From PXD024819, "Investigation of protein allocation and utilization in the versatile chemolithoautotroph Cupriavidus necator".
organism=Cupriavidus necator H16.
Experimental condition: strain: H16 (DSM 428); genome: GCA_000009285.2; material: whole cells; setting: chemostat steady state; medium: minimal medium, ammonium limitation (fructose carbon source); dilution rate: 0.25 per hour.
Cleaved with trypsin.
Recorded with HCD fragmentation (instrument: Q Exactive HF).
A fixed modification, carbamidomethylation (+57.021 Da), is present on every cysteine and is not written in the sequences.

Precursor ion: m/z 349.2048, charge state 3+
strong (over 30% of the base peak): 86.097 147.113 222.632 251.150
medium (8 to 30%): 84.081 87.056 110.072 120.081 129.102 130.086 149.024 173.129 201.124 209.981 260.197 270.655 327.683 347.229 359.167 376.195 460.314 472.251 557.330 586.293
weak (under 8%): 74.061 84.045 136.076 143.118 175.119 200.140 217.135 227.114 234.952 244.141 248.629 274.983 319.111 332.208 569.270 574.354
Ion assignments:
86.097 Imm-L/I
147.113 y1+
359.167 b3+
347.229 y3+
586.293 b5+
129.102 y1-H2O+
84.081 Imm-K-NH3
472.251 b4+
130.086 y1-NH3+
460.314 y4+
260.197 y2+
173.129 int(LS-CO)
557.330 y5-NH3+
87.056 Imm-N
201.124 int(LS)
574.354 y5+
227.114 b2-NH3+
569.270 b5-NH3+
244.141 b2+
74.061 y1++
Putative peptide: SRN(deam)INLSIK - confident, 99%
Modified residues: deamidation on N3
Chemical formula: C44H80N14O15
Precursor mass error: -0.2 ppm
Cleavages seen: 7 of 8
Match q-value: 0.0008
Protein match: 30S ribosomal protein S1 (rpsA, Q0KDH6)
Position in protein: 517-525
Taxon: Cupriavidus necator
Measured neutral mass: 1044.593 Da